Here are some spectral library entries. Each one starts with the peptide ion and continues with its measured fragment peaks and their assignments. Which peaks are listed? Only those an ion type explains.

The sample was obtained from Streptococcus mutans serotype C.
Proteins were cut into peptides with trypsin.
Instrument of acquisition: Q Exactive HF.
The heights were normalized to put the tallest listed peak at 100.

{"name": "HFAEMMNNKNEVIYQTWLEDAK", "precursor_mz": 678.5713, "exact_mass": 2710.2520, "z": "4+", "ms2": {"201.12": [12, "y2-NH3"], "218.15": [63, "y2"], "257.14": [37, "a2"], "285.13": [95, "b2"], "333.18": [37, "y3"], "338.16": [25, "b3-H2O"], "444.21": [15, "y4-H2O"], "462.22": [52, "y4"], "485.21": [44, "b4"], "504.28": [11, "internal-VIYQ"], "575.30": [94, "y5"], "616.25": [44, "b5"], "673.78": [54, "b11++"], "723.32": [14, "b12++"], "747.29": [43, "b6"], "761.38": [81, "y6"], "861.34": [29, "b7"], "862.44": [100, "y7"], "973.46": [41, "y8-NH3"], "975.37": [22, "b8"], "990.50": [24, "y8"], "1153.54": [33, "y9"]}}
ID confidence: high